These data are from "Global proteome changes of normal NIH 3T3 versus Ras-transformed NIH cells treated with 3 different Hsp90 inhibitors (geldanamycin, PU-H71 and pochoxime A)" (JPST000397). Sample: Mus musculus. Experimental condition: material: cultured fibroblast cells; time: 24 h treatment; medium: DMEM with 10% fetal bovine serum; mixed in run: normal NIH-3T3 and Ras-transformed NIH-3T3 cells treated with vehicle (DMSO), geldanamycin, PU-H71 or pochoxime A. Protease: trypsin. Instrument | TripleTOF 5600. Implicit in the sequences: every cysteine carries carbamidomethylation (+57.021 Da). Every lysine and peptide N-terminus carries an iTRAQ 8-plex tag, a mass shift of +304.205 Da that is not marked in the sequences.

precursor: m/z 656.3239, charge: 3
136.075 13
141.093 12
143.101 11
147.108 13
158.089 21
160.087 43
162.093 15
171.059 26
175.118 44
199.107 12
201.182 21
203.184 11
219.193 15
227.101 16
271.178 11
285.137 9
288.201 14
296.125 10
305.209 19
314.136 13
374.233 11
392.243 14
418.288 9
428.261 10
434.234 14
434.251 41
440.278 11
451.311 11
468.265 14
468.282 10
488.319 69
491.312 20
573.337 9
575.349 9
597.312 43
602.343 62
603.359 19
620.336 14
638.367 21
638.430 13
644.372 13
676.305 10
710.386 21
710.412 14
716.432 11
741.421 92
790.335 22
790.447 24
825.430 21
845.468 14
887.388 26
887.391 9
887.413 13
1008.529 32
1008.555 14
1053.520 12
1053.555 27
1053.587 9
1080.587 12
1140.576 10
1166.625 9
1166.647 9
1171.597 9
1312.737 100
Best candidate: YELLQEPGGGGGSGEGR (0.90)
Modified residues: only the fixed ones
Molecular formula: C76[13C]7H131N24[15N]O30
Calculated mass: 1965.9699 Da
Matched intensity: 14%
Protein's organism: Mus musculus
Precursor neutral mass: 1965.950 Da
Peaks accounted for:
ion	m/z
immonium Y	136.075
y1	175.118
a1	440.278
b1	468.282
b2	597.312
y8	676.305
b3	710.412
y10	790.335
y11	887.391
b6	1080.587